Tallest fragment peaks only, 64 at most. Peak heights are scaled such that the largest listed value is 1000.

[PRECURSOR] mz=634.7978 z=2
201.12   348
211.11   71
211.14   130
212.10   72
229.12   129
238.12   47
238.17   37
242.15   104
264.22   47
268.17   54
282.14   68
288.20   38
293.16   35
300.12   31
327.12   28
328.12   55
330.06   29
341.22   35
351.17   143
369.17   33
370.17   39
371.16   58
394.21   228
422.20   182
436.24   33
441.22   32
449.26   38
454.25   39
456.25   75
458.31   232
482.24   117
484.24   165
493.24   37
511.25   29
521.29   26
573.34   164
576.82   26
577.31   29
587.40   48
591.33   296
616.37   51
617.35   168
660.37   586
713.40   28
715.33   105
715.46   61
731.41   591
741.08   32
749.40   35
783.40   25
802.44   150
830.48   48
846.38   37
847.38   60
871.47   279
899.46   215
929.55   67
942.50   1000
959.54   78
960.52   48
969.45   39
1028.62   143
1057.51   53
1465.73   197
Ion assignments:
- 942.50: y(10)-H3PO4
- 731.41: y(7)
- 660.37: y(6)
- 201.12: a(2)
- 871.47: y(9)-H3PO4
- 458.31: y(4)
- 573.34: y(5)
- 802.44: y(8)
- 229.12: b(2)
- 211.11: b(2)-H2O
- 282.14: b(3)-H2O
- 969.45: y(9)
- 288.20: y(2)
- 436.24: y(9)-H3PO4(2+)
- 511.25: b(6)-H3PO4
- 713.40: y(7)-H2O
- 521.29: y(11)-H3PO4(2+)
Rank 1: EVAS[+79.9663]AASDGLLR
Confidence in the match: 0.99
Close rivals: none
Elemental formula: C49H86N15O22P
Calculated mass: 1267.5809 Da
Mass error: +0.1 ppm
Backbone bonds with an ion: 8 of 11
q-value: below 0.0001
Organism: Homo sapiens
Observed mass: 1267.581 Da
Order not fixed by the main ion series: E1-V2, G9-L10, L11-R12

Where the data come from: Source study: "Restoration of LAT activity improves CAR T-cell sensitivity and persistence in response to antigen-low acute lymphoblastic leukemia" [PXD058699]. The specimen is from Homo sapiens. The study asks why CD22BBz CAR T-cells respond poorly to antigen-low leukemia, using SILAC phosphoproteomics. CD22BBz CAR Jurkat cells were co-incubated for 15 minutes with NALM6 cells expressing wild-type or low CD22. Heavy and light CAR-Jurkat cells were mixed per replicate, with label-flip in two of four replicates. The sample was digested using trypsin. MS instrument: Q Exactive HF-X. Where isotope peaks gave a fragment's charge, it was converted to its singly charged m/z.